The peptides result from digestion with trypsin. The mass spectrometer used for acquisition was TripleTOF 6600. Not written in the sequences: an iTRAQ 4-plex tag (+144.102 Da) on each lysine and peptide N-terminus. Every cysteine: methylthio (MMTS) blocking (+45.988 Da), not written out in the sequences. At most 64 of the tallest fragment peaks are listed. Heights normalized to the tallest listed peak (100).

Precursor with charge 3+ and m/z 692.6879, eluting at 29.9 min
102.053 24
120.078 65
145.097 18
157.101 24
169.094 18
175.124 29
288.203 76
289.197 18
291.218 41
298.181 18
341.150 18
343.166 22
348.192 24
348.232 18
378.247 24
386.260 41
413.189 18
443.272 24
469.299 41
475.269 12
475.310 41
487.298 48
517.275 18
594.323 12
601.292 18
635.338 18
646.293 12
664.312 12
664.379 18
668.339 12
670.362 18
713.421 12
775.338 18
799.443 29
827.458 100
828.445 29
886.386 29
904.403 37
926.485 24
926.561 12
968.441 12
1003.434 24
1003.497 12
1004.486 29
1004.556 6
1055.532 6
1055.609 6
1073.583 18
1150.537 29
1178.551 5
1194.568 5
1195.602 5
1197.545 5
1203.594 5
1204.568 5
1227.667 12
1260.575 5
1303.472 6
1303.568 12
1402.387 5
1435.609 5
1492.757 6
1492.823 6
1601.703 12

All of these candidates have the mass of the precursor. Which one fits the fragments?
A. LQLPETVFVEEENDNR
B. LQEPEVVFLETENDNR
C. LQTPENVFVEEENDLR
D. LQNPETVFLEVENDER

Which one? C, LQTPENVFVEEENDLR.

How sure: 99%
Peak annotations:
mz,ion
175.124,y1
288.203,y2
517.275,y4
646.293,y5
775.338,y6
904.403,y7
1003.497,y8
1150.537,y9
386.260,b2
487.298,b3
713.421,b5
827.458,b6
926.485,b7
1073.583,b8
886.386,y7-H2O
469.299,b3-H2O
1055.532,b8-H2O
799.443,a6
341.150,PEN internal
343.166,ENV internal
102.053,Imm-E